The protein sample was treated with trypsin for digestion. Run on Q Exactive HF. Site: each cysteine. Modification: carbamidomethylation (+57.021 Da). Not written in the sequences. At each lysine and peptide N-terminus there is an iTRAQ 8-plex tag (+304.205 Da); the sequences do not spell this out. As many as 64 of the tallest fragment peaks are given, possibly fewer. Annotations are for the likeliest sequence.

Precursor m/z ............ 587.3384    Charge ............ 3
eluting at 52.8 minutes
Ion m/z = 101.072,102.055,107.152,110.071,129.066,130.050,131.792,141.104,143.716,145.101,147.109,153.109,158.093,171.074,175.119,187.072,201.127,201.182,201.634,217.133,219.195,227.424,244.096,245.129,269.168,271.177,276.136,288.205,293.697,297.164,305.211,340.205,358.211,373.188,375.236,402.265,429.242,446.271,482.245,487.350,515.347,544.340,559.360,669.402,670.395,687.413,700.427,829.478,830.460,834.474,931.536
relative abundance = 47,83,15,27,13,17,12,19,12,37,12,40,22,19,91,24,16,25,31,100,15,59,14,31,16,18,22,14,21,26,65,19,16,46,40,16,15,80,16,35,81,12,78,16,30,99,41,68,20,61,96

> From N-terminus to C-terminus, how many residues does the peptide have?
The peptide is 14 residues long.

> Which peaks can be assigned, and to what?
175.119 y1 +R; 288.205 y2 +L; 375.236 y3 +S; 446.271 y4 +A; 559.360 y5 +L; 687.413 y6 +Q; 834.474 y7 +F; 931.536 y8 +P; 402.265 b1 +P; 515.347 b2 +L; 700.427 b5 +AGG; 829.478 b6 +E; 158.093 y1-NH3; 271.177 y2-NH3; 358.211 y3-NH3; 429.242 y4-NH3; 669.402 y6-H2O; 670.395 y6-NH3; 487.350 a2; 129.066 internal-AG; 187.072 internal-GE; 217.133 internal-PF-CO; 245.129 internal-PF; 276.136 internal-FQ; 373.188 internal-PFQ; 101.072 immonium Q; 102.055 immonium E; 305.211 tag ion

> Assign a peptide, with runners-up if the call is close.
PLAGGEPFQLASLR
Confidence: very strong

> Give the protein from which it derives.
Glutathione peroxidase (A0A8C2Y4B4), residues 26 to 39; the same sequence is also encoded elsewhere (other genes: 1).

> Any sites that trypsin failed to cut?
Zero.

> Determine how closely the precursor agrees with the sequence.
The calculated m/z comes out at 587.3385, for an error of -0.1 ppm.